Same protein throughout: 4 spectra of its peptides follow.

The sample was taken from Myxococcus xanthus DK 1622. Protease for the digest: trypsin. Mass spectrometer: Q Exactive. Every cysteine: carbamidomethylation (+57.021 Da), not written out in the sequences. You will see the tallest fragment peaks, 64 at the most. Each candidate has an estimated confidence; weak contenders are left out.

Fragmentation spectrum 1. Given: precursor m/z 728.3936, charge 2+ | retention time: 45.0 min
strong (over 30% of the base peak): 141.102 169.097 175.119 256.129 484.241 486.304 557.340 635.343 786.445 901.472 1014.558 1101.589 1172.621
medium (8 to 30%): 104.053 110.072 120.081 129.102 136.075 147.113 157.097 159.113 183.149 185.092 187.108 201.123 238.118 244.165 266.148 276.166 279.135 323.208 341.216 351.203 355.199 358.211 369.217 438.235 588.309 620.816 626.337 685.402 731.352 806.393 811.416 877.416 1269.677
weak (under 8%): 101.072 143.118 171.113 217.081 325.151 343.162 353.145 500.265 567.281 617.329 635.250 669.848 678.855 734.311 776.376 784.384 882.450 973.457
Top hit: VSPASLDTQAPLTR
Reliability: 0.99
Peak annotations: y1 at 175.119, y2 at 276.166, y4 at 486.304, y5 at 557.340, y6 at 685.402, y7 at 786.445, y8 at 901.472, y9 at 1014.558, y10 at 1101.589, y11 at 1172.621, y12 at 1269.677, y12++ at 635.343, y13++ at 678.855, b2 at 187.108, b4 at 355.199, y12-H2O++ at 626.337, y13-H2O++ at 669.848, b2-H2O at 169.097, b3-H2O at 266.148, a2 at 159.113, SP-CO internal at 157.097, SP internal at 185.092, SL internal at 201.123, DT internal at 217.081, SPA-H2O internal at 238.118, SPA internal at 256.129, SPAS internal at 343.162, PASLD internal at 484.241, Imm-Q at 101.072

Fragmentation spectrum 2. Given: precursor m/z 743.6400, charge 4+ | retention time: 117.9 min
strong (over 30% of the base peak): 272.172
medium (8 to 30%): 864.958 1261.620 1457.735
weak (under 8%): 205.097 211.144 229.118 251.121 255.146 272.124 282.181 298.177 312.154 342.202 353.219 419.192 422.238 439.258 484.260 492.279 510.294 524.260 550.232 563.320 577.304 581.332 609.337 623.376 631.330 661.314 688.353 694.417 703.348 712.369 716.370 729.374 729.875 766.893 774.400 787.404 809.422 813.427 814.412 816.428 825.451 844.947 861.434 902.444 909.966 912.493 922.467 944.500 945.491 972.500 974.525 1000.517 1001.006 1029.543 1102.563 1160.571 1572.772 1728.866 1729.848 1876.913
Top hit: LDLPLAAMFGVDPVTSELQLSLHHDPR
Reliability: 0.98
Peak annotations: y2 at 272.172, y4 at 524.260, y5 at 661.314, y6 at 774.400, y7 at 861.434, y8 at 974.525, y9 at 1102.563, y12++ at 716.370, y13++ at 766.893, y14++ at 816.428, y15++ at 864.958, y16++ at 922.467, y18++ at 1000.517, b2 at 229.118, b3 at 342.202, b4 at 439.258, b6 at 623.376, b7 at 694.417, b8 at 825.451, b10 at 1029.543, y2-NH3 at 255.146, FG internal at 205.097, LP internal at 211.144, GVD internal at 272.124, PLA internal at 282.181, PVT internal at 298.177, VDP internal at 312.154, PLAA internal at 353.219, FGVD internal at 419.192, PLAAM internal at 484.260, PLAAMF internal at 631.330

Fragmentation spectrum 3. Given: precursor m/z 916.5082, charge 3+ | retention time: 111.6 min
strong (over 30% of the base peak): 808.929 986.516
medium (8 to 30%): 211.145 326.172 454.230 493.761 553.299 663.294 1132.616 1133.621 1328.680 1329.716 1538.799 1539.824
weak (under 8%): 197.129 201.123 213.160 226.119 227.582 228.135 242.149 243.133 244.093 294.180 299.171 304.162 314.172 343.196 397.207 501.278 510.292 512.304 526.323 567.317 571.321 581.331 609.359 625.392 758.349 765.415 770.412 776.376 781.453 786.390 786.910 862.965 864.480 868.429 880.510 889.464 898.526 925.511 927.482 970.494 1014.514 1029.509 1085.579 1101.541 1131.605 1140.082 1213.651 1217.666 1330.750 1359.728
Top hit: VLLEAVTTAPTLPIDQVPLLTEEER
Reliability: 0.99
Peak annotations: y2 at 304.162, y5 at 663.294, y6 at 776.376, y7 at 889.464, y8 at 986.516, y8++ at 493.761, y9 at 1085.579, y10 at 1213.651, y11 at 1328.680, y13 at 1538.799, b2 at 213.160, b5 at 526.323, b6 at 625.392, b9 at 898.526, b9-H2O at 880.510, VP internal at 197.129, VT internal at 201.123, LP internal at 211.145, QV internal at 228.135, LE internal at 243.133, DQ internal at 244.093, LEA internal at 314.172, PID internal at 326.172, PIDQ internal at 454.230, PIDQV internal at 553.299

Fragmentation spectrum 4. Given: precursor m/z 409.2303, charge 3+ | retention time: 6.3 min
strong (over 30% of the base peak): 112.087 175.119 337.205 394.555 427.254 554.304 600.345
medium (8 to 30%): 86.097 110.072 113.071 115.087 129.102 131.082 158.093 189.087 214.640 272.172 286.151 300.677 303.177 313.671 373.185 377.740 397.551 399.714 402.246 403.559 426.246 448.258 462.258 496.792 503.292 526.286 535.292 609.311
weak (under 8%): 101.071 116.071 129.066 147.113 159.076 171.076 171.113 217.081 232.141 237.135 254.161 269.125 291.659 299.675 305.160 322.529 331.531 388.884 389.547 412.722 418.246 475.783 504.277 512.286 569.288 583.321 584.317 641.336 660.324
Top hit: TDRPRPTVQR
Reliability: 0.99
Peak annotations: y1 at 175.119, y2 at 303.177, y3 at 402.246, y4 at 503.292, y5 at 600.345, y5++ at 300.677, y7++ at 427.254, y8+++ at 337.205, b2 at 217.081, b3 at 373.185, b5++ at 313.671, b7++ at 412.722, b8++ at 462.258, b9++ at 526.286, y1-NH3 at 158.093, y2-NH3 at 286.151, y5-NH3 at 583.321, y7-H2O++ at 418.246, y8-NH3++ at 496.792, y9-NH3++ at 554.304, b5-NH3 at 609.311, b5-NH3++ at 305.160, a2 at 189.087, precursor-NH3+++ at 403.559, RP internal at 254.161, Imm-Q at 101.071, Imm-R-NH3 at 112.087

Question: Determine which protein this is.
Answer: Non-ribosomal peptide synthase (MXAN_4414, Q1D438).